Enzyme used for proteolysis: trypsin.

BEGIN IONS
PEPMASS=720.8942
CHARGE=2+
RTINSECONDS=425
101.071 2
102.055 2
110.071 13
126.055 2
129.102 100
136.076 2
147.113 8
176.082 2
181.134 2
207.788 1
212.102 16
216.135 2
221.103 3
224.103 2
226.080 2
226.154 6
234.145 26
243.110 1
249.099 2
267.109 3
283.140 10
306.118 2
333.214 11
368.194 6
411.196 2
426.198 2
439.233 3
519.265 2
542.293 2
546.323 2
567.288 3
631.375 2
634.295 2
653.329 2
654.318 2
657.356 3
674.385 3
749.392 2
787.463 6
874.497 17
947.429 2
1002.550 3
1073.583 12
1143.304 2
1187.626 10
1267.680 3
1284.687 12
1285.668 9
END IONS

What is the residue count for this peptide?
Residue count: 13.

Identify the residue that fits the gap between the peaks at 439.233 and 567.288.
The spacing comes out at 128.055. That corresponds to glutamine (Q), residue mass 128.059.

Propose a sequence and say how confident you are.
(cam)-VPNAQSLQNVVSK [fairly confident]

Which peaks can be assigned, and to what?
y1 +K (147.113), y2 +S (234.145), y3 +V (333.214), y5 +NV (546.323), y6 +Q (674.385), y7 +L (787.463), y8 +S (874.497), y9 +Q (1002.550), y10 +A (1073.583), y11 +N (1187.626), y12 +P (1284.687), b3 +(cam)-VPN (368.194), b4 +A (439.233), b5 +Q (567.288), b6 +S (654.318), y2-H2O (216.135), y6-NH3 (657.356), y12-NH3 (1267.680), b7-H2O (749.392), a1 (129.102), a2 (226.154), internal PN (212.102), internal QN (243.110), internal PNA (283.140), internal PNAQ (411.196), immonium Q (101.071)

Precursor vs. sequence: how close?
We calculate m/z 720.8939, so the error is +0.4 ppm.

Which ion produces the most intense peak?
Peak at m/z 129.102, assigned a1: the first residue (V), charge 1+, minus CO.

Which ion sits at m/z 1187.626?
The peak at m/z 1187.626 is the ion y11, which here means the last 11 residues (NAQSLQNVVSK), charge 1+.